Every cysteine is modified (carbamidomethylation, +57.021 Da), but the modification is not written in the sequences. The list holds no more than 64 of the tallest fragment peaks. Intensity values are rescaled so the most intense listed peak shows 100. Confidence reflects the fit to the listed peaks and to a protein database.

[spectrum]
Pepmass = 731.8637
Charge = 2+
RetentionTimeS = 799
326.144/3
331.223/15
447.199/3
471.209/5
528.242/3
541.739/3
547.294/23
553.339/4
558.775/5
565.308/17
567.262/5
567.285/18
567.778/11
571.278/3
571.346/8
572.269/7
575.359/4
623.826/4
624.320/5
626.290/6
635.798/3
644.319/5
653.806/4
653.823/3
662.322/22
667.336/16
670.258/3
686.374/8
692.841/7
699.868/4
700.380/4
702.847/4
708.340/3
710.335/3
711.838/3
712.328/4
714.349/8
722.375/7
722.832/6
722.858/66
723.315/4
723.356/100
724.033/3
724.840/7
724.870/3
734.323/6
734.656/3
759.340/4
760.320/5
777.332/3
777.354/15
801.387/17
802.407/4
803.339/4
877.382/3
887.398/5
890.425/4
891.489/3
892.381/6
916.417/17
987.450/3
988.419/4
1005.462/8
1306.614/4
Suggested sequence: ESIKLDDDSERR (very high)
Molecular formula: C58H99N19O25; Precursor mass error: +4.7 ppm; Matched intensity: 66%; Residues whose order the peaks leave open: S9-E10
Fragment assignments: 723.356 [p-NH3++] | 722.858 [p-H2O++] | 547.294 [y4+] | 662.322 [y5+] | 567.285 [y9++] | 916.417 [b8+] | 801.387 [b7+] | 667.336 [y11++] | 777.354 [y6+] | 331.223 [y2+] | 571.346 [b5+] | 1005.462 [y8+] | 686.374 [b6+] | 892.381 [y7+] | 558.775 [y9-NH3++] | 760.320 [y6-NH3+] | 644.319 [y5-H2O+] | 759.340 [y6-H2O+] | 988.419 [y8-NH3+] | 553.339 [b5-H2O+] | 623.826 [y10++] | 635.798 [b11-H2O++] | 987.450 [y8-H2O+]

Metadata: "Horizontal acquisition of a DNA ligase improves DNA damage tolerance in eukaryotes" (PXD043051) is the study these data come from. Derived from Adineta vaga. The sample: material: whole animal soluble protein extract. Cleavage enzyme: trypsin. MS used: timsTOF Pro.